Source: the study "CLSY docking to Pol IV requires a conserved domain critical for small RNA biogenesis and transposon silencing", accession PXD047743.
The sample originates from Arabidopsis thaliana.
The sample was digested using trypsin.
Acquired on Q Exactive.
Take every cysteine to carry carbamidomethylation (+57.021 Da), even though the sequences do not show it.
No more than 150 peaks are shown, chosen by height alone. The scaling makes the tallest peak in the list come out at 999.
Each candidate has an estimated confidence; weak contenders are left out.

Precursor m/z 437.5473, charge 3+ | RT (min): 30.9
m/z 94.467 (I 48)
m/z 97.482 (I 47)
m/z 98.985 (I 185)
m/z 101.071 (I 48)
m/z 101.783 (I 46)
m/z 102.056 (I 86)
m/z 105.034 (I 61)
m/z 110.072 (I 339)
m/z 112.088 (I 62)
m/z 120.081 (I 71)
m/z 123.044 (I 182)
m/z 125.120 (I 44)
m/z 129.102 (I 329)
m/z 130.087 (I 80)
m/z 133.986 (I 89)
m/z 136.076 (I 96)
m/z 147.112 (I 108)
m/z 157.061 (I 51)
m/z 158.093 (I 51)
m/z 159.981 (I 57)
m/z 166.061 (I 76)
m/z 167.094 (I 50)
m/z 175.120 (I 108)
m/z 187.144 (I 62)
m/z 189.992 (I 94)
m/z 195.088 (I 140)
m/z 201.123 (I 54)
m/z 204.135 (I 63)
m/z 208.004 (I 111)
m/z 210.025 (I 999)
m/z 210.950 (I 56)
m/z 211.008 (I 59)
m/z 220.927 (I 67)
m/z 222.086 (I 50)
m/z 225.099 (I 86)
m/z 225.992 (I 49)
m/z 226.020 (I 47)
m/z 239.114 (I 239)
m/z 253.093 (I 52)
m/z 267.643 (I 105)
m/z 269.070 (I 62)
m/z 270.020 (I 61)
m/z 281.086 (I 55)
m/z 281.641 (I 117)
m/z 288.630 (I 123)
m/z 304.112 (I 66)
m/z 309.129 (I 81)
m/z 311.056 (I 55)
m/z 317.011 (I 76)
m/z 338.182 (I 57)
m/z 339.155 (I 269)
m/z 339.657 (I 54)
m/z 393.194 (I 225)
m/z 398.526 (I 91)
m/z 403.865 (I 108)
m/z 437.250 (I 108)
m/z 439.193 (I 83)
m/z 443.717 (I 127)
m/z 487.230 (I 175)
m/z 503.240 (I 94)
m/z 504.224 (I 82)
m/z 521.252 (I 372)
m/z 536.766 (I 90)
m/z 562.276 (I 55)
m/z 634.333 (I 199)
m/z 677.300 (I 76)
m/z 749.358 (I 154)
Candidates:
1. THVSHDIQMSR - high, 99%
Matched intensity: 41% | Measured neutral mass: 1309.620 Da | Order taken from the database: M9-S10
Matched peaks:
- 101.071: imm(Q)
- 110.072: imm(H)
- 112.088: imm(R-NH3)
- 158.093: y1-NH3
- 175.120: y1
- 239.114: b2
- 281.641: b5++
- 338.182: b3
- 339.155: b6++
- 339.657: b6++ M+1
- 393.194: y3
- 403.865: y10+++
- 439.193: internal-VSHD
- 443.717: y7++
- 487.230: y8++
- 503.240: y4-H2O
- 504.224: y4-NH3
- 521.252: y4
- 536.766: y9++
- 562.276: b5
- 634.333: y5
- 677.300: b6
- 749.358: y6